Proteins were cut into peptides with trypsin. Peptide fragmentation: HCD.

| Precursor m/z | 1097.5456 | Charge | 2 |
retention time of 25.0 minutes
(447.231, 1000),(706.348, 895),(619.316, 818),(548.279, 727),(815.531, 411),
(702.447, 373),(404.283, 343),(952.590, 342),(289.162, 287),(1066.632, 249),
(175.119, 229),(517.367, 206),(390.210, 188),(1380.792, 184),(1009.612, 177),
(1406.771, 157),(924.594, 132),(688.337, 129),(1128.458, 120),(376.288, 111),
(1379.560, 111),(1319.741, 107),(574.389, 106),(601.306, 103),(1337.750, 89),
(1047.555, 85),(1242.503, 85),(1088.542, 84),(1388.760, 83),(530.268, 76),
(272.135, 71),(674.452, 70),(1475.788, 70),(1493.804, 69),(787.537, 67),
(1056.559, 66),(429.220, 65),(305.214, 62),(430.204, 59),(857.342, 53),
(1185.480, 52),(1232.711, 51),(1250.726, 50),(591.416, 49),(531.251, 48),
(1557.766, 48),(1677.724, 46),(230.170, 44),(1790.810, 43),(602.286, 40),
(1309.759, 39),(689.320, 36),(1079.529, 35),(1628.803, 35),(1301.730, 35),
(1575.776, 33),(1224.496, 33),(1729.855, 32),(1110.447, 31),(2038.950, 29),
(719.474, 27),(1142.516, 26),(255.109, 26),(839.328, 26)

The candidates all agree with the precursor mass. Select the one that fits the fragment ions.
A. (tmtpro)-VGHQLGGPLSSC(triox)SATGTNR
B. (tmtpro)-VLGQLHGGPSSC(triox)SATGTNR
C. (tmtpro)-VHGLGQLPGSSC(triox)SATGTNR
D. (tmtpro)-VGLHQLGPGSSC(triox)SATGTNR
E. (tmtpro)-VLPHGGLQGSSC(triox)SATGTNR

B.

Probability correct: 0.90
Assignments: y1 = 175.119 | y2-NH3 = 272.135 | y2 = 289.162 | cleaved tag = 305.214 | a1 = 376.288 | y3 = 390.210 | b1 = 404.283 | y4-H2O = 429.220 | y4-NH3 = 430.204 | y4 = 447.231 | b2 = 517.367 | y5-H2O = 530.268 | y5-NH3 = 531.251 | y5 = 548.279 | b3 = 574.389 | y6-H2O = 601.306 | y6-NH3 = 602.286 | y6 = 619.316 | a4 = 674.452 | y7-H2O = 688.337 | y7-NH3 = 689.320 | b4 = 702.447 | y7 = 706.348 | a5 = 787.537 | b5 = 815.531 | y8-H2O = 839.328 | y8 = 857.342 | a6 = 924.594 | b6 = 952.590 | b7 = 1009.612 | b8 = 1066.632 | precursor-H2O²⁺ = 1088.542 | y11-H2O = 1110.447 | y11 = 1128.458 | y12 = 1185.480 | y13-H2O = 1224.496 | b10-H2O = 1232.711 | y13 = 1242.503 | b10 = 1250.726 | a11 = 1309.759 | b11-H2O = 1319.741 | b11 = 1337.750 | y14 = 1379.560 | b13-H2O = 1557.766 | b13 = 1575.776 | b14-H2O = 1628.803 | y17 = 1677.724 | b15-H2O = 1729.855 | y18 = 1790.810